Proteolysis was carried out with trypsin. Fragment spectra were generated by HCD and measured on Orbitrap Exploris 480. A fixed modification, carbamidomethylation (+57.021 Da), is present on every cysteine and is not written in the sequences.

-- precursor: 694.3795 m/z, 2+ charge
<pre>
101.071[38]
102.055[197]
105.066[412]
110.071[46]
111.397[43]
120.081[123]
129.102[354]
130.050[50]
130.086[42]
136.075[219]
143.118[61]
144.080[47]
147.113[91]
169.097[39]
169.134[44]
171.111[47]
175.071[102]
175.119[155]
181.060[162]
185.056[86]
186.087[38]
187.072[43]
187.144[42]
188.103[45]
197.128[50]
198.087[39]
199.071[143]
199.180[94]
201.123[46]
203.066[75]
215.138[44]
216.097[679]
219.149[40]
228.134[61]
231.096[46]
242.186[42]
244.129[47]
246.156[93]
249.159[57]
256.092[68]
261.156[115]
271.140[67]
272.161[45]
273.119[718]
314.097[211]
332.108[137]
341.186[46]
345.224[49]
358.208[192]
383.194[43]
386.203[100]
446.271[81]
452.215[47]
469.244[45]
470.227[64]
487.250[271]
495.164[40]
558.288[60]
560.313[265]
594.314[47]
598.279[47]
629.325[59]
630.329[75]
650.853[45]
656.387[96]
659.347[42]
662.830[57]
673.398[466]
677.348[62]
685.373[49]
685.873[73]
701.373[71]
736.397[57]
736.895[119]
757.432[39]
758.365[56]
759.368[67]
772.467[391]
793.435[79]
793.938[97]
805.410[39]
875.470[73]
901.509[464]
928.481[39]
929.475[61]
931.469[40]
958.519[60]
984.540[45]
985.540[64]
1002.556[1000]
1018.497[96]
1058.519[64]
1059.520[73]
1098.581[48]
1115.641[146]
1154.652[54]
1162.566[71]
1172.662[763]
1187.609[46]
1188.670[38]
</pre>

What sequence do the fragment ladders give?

The neutral mass calculated from the precursor m/z 694.3795 and charge 2+ is 1386.744 Da.

Stepping through the y ions from the C-terminus, beginning from water plus a proton (19.018):
y1 175.119: +156.101 = R
y2 246.156: +71.037 = A
y3 345.224: +99.068 = V
y4 446.271: +101.047 = T
y5 560.313: +114.042 = N
y6 673.398: +113.085 = L/I
y7 772.467: +99.069 = V
y8 901.509: +129.042 = E
y9 1002.556: +101.047 = T
y10 1115.641: +113.085 = L/I
y11 1172.662: +57.021 = G
Interval from the last y ion to the full peptide (MH+): 215.09 = a gap that fits N + T, or Q + S (order open)

b ions, from the N-terminus, starting at a proton (1.007):
b2 216.097: +215.090 = a gap that fits N + T, or Q + S (order open)
b3 273.119: +57.022 = G
b4 386.203: +113.084 = L/I
b5 487.250: +101.047 = T

These singly charged ions give only part of the sequence: <215.090>GLTEVLNTVAR. L = Leu or Ile.

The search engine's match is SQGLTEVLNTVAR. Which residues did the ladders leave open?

215.090: SQ, 215.091 by calculation
The whole peptide comes to 1386.747 Da, against 1386.744 measured.

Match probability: 0.99
Matched peaks: {"1002.556": "y9", "1172.662": "y11", "273.119": "b3", "216.097": "b2", "673.398": "y6", "901.509": "y8", "772.467": "y7", "487.250": "b5", "560.313": "y5", "102.055": "imm E", "358.208": "a4", "175.119": "y1", "1115.641": "y10", "199.071": "b2-NH3", "386.203": "b4", "246.156": "y2", "446.271": "y4", "685.873": "precursor-NH3^2", "256.092": "b3-NH3", "470.227": "b5-NH3", "143.118": "internal GL-CO", "228.134": "internal LN", "1154.652": "y11-H2O", "197.128": "internal LT-H2O", "685.373": "precursor-H2O^2", "345.224": "y3", "171.111": "internal GL", "598.279": "b6-H2O", "201.123": "internal TV", "231.096": "internal TE", "188.103": "a2", "272.161": "internal GLT", "469.244": "b5-H2O", "984.540": "y9-H2O", "215.138": "internal LT", "187.144": "internal LT-CO", "198.087": "b2-H2O", "186.087": "internal QG", "101.071": "imm Q"}
Probable second peptide in the scan: DSEYLATLKEGIEAAPENK [z=3] - y1 147.113, b2 203.066, y2 261.156, b3 332.108, y5 558.288, y6 629.325, y7 758.365